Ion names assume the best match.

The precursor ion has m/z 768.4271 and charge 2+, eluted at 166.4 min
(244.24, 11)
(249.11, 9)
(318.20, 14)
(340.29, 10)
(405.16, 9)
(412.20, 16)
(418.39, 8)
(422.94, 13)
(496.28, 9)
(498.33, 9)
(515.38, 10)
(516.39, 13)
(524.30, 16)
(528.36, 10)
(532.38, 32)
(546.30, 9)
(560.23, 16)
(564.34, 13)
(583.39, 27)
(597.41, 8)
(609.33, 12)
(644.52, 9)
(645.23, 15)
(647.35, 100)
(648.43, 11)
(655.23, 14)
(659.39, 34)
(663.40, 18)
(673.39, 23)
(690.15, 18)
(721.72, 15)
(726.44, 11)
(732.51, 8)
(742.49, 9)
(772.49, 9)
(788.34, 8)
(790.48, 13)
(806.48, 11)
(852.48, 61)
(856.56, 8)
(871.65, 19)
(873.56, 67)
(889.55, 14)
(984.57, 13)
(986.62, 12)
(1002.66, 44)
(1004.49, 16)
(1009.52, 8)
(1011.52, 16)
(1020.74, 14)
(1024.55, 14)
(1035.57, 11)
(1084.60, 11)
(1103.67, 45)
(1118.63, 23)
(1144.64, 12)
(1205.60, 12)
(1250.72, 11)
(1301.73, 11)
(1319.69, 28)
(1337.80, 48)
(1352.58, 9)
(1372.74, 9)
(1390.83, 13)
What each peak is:
418.39 y4
532.38 y5 +N
647.35 y6 +D
873.56 y8 +LI
1002.66 y9 +Q(+0.98)
1103.67 y10 +T
1250.72 y11 +F
1337.80 y12 +S
663.40 b6
889.55 b8 +LI
1004.49 b9 +D
1118.63 b10 +N
1205.60 b11 +S
515.38 y5-NH3
742.49 y7-H2O
856.56 y8-NH3
984.57 y9-H2O
1319.69 y12-H2O
516.39 b5-H2O
986.62 b9-H2O
1301.73 b12-NH3
1372.74 b13-NH3
648.43 y6 13C
Peptide call: VVSFTQ(+0.98)LIDNSIAK (prob. 99%)
Modified residues: deamidation on Q6 | Molecular formula: C69H114N16O23 | Theoretical neutral mass: 1534.8243 Da | Cleavages seen: 9 of 13 | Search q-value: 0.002 | Observed mass: 1534.840 Da

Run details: Source species: Leishmania donovani. Sample details: strain: HU3; material: promastigote cells; time: mid-logarithmic growth phase; medium: RPMI with 10% fetal bovine serum and hemin. Proteins were proteolysed with trypsin. Which instrument? LTQ Orbitrap Velos. Fragment m/z values are accurate only to about 0.5.